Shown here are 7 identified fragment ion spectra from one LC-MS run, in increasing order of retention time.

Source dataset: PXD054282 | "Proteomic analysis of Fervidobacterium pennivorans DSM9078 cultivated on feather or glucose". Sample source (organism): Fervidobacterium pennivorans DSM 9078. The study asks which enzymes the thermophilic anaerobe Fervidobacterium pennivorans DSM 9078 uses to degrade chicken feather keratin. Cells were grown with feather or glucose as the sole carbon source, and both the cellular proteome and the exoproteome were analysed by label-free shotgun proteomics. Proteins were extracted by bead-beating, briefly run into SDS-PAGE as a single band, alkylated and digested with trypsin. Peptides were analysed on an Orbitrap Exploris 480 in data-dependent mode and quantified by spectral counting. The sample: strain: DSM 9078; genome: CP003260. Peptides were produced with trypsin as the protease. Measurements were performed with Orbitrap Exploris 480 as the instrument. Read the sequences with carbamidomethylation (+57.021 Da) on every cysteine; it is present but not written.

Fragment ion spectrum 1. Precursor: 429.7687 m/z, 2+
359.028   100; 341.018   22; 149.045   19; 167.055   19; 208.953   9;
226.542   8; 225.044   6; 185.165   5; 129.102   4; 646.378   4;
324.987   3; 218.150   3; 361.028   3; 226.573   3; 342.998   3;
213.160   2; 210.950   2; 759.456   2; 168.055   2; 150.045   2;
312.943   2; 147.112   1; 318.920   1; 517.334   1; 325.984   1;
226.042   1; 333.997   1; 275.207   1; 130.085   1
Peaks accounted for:
147.112,y(1) +K
275.207,y(2) +K
517.334,y(4) +EI
646.378,y(5) +E
759.456,y(6) +L
213.160,b(2) +VL
129.102,y(1)-H2O
130.085,y(1)-NH3
185.165,a(2)
Possible peptides:
1) VLEEIKK	90%
Bonds covered: 5 of 6

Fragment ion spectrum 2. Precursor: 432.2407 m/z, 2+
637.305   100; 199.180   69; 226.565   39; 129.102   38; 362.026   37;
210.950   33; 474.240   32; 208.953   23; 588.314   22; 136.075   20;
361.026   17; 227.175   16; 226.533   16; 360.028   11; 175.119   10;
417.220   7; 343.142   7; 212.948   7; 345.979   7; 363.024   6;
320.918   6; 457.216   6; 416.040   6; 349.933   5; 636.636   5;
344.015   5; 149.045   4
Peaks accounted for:
175.119,y(1) +R
417.220,y(4) +GNA
474.240,y(5) +G
637.305,y(6) +Y
227.175,b(2) +LI
457.216,y(5)-NH3
199.180,a(2)
136.075,imm. Y
Possible peptides:
1) LIYGGNAR	98%
Bonds covered: 4 of 7

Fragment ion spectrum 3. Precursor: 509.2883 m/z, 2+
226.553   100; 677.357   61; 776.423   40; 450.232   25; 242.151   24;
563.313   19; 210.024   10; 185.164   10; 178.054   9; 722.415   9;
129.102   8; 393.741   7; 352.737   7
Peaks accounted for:
450.232,y(4)
563.313,y(5) +I
677.357,y(6) +N
776.423,y(7) +V
242.151,b(3) +GAI
Possible peptides:
1) GAIVNISSTR	90%
Bonds covered: 4 of 9

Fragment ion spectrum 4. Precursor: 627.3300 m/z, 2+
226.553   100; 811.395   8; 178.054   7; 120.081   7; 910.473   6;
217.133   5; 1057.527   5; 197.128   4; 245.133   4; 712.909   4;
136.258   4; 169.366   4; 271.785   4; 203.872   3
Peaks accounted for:
811.395,y(8)
910.473,y(9) +V
1057.527,y(10) +F
197.128,b(2) +VP
120.081,imm. F
Possible peptides:
1) VPFVYQGAGTSK	90%
Bonds covered: 3 of 11

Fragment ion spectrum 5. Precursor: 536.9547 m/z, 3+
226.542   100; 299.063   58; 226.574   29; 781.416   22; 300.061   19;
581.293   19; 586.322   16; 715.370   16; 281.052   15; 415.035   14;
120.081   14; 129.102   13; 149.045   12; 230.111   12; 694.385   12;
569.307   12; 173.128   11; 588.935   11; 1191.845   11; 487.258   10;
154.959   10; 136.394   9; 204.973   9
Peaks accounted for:
581.293,y(5)
694.385,y(6) +L
781.416,y(7) +S
487.258,b(4)
586.322,b(5) +V
715.370,b(6) +E
129.102,y(1)-H2O
569.307,b(5)-NH3
120.081,imm. F
Possible peptides:
1) KETQVEISLTDAFK	90%
Bonds covered: 6 of 13

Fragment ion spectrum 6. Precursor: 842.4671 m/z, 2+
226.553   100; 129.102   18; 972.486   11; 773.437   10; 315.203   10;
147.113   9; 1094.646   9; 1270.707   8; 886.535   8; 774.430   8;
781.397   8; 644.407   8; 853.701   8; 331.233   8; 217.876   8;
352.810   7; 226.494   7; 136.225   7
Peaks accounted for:
147.113,y(1) +K
331.233,y(3) +LA
644.407,y(6) +AEI
773.437,y(7) +E
886.535,y(8) +I
1270.707,y(11) +QQQ
129.102,y(1)-H2O
781.397,b(7)-NH3
Possible peptides:
1) IAQTQQQIEAEILAK	90%
Bonds covered: 6 of 14

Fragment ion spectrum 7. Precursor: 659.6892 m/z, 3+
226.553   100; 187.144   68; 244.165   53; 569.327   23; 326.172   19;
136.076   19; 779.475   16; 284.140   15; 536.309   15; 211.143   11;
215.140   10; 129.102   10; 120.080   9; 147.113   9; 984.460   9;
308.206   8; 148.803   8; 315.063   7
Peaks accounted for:
147.113,y(1) +K
244.165,y(2) +P
569.327,y(5) +PLD
779.475,y(7) +PL
215.140,b(2) +TL
129.102,y(1)-H2O
187.144,a(2)
211.143,int. LP
284.140,int. PW
326.172,int. PLD
536.309,int. PLPLD
120.080,imm. F
136.076,imm. Y
Possible peptides:
1) TLPWKFDFYPLPLDPK	90%
Bonds covered: 5 of 15